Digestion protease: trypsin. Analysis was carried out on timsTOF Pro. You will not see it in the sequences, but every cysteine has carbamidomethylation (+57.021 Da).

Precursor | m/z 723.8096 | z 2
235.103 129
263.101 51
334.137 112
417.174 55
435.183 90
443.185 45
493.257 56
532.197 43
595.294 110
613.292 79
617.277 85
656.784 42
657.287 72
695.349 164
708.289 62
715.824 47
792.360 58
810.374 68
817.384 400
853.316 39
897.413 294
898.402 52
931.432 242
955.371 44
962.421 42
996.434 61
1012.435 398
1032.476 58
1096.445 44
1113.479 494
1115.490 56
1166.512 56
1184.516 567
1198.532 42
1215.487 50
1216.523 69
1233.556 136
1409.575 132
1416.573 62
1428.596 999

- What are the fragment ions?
  493.257 y5, 695.349 y7, 810.374 y8, 897.413 y9, 1012.435 y10, 1113.479 y11, 1184.516 y12, 263.101 b2, 334.137 b3, 435.183 b4, 853.316 b8, 792.360 y8-H2O, 1096.445 y11-NH3, 1166.512 y12-H2O, 657.287 y13-H2O++, 417.174 b4-H2O, 532.197 b5-H2O, 235.103 a2

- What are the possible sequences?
  1) DFATDSDTTTGTSK	0.99